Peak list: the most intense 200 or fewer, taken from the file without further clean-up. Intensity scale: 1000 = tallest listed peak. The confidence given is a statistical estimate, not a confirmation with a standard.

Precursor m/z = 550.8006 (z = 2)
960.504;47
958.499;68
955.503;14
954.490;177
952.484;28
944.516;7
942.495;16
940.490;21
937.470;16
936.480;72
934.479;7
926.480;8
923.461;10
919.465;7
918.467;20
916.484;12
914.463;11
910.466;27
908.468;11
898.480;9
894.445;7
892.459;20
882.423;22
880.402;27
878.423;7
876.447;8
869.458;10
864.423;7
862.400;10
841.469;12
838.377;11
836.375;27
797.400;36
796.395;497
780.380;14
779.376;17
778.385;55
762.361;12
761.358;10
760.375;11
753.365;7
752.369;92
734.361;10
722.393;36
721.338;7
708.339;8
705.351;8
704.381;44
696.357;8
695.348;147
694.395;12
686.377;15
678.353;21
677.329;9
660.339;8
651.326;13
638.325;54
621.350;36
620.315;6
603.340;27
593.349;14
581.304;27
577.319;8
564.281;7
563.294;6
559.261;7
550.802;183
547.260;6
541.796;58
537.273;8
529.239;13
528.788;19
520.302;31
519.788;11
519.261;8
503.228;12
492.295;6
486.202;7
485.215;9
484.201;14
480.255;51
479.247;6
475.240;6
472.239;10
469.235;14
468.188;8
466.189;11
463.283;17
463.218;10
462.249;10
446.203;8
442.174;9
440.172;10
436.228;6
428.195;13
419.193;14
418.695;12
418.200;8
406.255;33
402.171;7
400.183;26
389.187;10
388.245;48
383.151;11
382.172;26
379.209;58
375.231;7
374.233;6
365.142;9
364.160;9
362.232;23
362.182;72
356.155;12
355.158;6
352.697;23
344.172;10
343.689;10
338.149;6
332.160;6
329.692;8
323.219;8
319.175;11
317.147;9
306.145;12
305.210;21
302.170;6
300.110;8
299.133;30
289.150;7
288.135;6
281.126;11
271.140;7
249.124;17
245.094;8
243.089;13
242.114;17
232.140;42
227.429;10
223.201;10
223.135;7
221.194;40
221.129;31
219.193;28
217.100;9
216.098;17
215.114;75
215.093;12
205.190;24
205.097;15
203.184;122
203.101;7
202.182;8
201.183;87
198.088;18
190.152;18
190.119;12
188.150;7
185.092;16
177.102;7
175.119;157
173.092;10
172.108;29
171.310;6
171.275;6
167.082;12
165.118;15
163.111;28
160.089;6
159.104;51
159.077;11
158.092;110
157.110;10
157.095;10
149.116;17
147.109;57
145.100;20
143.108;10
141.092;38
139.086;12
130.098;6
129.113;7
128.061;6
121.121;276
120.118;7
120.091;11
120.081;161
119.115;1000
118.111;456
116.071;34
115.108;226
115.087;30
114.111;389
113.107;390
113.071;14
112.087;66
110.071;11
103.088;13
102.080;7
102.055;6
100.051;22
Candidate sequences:
1) [iTRAQ8plex]-TGGTTFGR: 0.99
Modified residues: an iTRAQ 8-plex tag on the N-terminus | Calculated mass: 1099.5929 Da | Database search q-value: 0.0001 | Order not shown by the fragments: none
Peak assignments:
112.09	R-NH3 immonium
113.11	reporter ion
114.11	reporter ion
115.11	reporter ion
118.11	reporter ion
119.12	reporter ion
120.12	reporter ion
121.12	reporter ion
129.11	R immonium
158.09	y_1-NH3
175.12	y_1
198.09	GGT-H2O internal
215.11	y_2-NH3
216.10	GGT internal
232.14	y_2
288.14	TFG-H2O internal
306.15	TFG internal
317.15	GGTT internal
362.18	y_3-NH3
379.21	y_3
462.25	y_4-H2O
463.28	b_2
480.26	y_4
520.30	b_3
541.80	precursor-H2O^2
550.80	precursor^2
563.29	y_5-H2O
564.28	y_5-NH3
581.30	y_5
603.34	b_4-H2O
620.32	y_6-H2O
621.35	b_4
638.33	y_6
695.35	y_7
696.36	y_7 isotope
704.38	b_5-H2O
722.39	b_5
926.48	b_7

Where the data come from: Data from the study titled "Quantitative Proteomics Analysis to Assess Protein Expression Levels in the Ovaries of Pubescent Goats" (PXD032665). Taxonomy: Capra hircus. Sample details: strain: Anhui white goat; material: ovary; itraq mix: prepubertal and pubertal ovaries. Protease for the digest: trypsin. The mass spectrometer was Q Exactive HF.